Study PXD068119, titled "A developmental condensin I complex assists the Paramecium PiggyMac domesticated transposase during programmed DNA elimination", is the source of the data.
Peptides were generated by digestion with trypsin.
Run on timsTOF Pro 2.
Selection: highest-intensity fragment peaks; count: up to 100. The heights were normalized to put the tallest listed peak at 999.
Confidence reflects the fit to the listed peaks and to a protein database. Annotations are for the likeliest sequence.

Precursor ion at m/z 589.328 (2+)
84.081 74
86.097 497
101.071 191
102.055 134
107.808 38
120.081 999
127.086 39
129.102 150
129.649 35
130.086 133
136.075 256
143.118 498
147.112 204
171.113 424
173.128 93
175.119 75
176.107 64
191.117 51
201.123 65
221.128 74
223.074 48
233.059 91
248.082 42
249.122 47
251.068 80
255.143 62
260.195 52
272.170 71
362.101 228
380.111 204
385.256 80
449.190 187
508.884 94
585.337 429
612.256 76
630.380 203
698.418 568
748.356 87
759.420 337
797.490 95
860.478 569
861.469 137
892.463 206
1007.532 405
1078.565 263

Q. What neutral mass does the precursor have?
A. (m/z − 1.00728) × 2 = 1176.641 Da.

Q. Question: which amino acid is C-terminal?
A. K (lysine).

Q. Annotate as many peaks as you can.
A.
- Imm-K-17, 84.081
- Imm-L/I, 86.097
- Imm-Q, 101.071
- Imm-E, 102.055
- Imm-F, 120.081
- y1-18, 129.102
- y1-17, 130.086
- a2, 143.118
- y1, 147.112
- b2, 171.113
- internal FT-28, 221.128
- internal FT, 249.122
- y2, 260.195
- y5, 630.380
- y6, 759.420
- y7, 860.478
- y8, 1007.532
- y9, 1078.565

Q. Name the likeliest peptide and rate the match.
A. VAFTEEQIIK
Match confidence: 99%

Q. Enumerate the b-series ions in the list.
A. b2.